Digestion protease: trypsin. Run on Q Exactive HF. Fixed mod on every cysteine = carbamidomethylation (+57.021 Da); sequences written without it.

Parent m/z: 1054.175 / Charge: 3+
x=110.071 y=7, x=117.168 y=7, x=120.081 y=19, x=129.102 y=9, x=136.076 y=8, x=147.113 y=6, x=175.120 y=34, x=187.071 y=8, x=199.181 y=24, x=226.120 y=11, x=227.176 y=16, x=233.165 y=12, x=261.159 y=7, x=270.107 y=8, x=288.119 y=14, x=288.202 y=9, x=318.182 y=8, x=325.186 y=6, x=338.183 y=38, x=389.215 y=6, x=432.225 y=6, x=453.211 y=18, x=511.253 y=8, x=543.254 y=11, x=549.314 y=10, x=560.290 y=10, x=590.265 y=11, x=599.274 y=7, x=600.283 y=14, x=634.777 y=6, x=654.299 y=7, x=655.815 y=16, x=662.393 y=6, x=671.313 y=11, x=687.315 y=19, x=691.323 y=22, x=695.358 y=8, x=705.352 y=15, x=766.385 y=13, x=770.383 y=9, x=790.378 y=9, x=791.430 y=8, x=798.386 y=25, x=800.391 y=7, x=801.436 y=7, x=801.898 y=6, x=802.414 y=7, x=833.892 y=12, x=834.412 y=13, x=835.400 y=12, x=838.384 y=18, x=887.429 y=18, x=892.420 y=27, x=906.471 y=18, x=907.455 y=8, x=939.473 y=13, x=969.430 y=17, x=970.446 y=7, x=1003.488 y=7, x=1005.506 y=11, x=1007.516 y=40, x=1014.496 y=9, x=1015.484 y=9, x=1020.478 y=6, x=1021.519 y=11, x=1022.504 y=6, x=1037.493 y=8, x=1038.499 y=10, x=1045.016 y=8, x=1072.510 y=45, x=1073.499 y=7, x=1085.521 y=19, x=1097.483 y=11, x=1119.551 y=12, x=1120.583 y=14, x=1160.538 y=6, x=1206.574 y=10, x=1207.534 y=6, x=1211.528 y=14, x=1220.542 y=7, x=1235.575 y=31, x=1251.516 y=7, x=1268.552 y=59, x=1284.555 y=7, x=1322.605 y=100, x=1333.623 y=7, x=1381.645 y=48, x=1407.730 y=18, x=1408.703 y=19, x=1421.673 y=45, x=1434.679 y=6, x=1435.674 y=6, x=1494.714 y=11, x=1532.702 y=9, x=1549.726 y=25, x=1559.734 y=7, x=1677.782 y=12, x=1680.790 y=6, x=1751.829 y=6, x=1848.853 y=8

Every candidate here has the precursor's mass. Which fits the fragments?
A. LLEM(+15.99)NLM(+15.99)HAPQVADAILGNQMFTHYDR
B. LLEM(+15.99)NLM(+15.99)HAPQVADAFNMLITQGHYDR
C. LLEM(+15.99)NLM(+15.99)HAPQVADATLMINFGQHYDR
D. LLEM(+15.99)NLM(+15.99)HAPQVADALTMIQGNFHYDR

A, LLEM(+15.99)NLM(+15.99)HAPQVADAILGNQMFTHYDR. The counts of b and y ions that match are 22 for A, 14 for B, 14 for C and 16 for D.

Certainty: 0.98
Fragment assignments: 110.071 = imm H, 120.081 = imm F, 136.076 = imm Y, 175.120 = y1, 199.181 = a2, 227.176 = b2, 325.186 = int(PQV), 453.211 = y3, 511.253 = int(PQVAD), 543.254 = b9²⁺, 590.265 = y4, 599.274 = b5-H2O, 634.777 = y10²⁺, 655.815 = b11²⁺, 691.323 = y5, 705.352 = b12²⁺, 798.386 = b14²⁺, 833.892 = b15²⁺, 838.384 = y6, 969.430 = y7, 1021.519 = b9-CH4SO, 1038.499 = y18²⁺, 1085.521 = b9, 1097.483 = y8, 1207.534 = y21-NH3²⁺, 1211.528 = y9, 1251.516 = y10-NH3, 1268.552 = y10, 1381.645 = y11, 1494.714 = y12, 1680.790 = y14, 1751.829 = y15